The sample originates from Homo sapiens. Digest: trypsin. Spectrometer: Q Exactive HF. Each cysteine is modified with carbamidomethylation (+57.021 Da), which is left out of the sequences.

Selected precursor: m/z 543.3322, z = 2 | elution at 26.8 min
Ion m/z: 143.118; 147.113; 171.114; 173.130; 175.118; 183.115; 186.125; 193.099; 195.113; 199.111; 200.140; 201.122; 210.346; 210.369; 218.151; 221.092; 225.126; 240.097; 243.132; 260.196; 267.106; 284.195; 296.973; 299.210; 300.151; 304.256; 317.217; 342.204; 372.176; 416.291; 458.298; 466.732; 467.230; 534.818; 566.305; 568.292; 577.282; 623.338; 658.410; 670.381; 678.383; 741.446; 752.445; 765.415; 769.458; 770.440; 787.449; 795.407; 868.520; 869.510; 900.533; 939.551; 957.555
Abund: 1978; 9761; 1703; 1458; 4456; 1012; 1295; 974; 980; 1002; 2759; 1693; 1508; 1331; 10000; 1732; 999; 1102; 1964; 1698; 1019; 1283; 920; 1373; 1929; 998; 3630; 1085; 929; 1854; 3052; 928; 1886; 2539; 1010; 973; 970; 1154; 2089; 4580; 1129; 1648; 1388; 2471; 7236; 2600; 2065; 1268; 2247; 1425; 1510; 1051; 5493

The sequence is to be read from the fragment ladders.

From precursor m/z 543.3322 and charge 2+, the neutral mass comes to 1084.650 Da.

y ladder (C-terminus first), start = water + proton (19.018):
y1 147.113: +128.095 = K
y2 218.151: +71.038 = A
y3 317.217: +99.066 = V
y4 416.291: +99.074 = V
y6 658.410: +242.119 = a gap that could be E + L/I, or K + N, or N + Q
y7 787.449: +129.039 = E
y8 900.533: +113.084 = L/I
y9 957.555: +57.022 = G
MH+ - last y ion: 128.10 = K

b ions, from the N-terminus, starting at a proton (1.007):
b2 186.125: +185.118 = a gap that could be G + K
b3 299.210: +113.085 = L/I
b 670.381: +371.171 = an unresolved gap
b 769.458: +99.077 = V
b 868.520: +99.062 = V
b 939.551: +71.031 = A
Last b ion to MH+ minus water: 128.10 = K

The steps fix KGLE[242.119]VVAK, where a mass stands for residues that they leave open. Mass does not tell L from I, so L stands for either.

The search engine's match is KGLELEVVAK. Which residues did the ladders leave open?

242.119 = LE (calculated 242.127)
Peptide mass: 1084.649 Da (calculated).

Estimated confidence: secure, 99%
Ion assignments:
218.151: y2
147.113: y1
769.458: b7
957.555: y9
670.381: b6
317.217: y3
200.140: y2-18
770.440: y7-17
534.818: prec-17^2
868.520: b8
658.410: y6
787.449: y7
143.118: int GL-28
243.132: int LE
416.291: y4
171.114: int GL
201.122: y2-17
900.533: y8
299.210: b3
186.125: b2
342.204: int LEV
939.551: b9
372.176: int ELE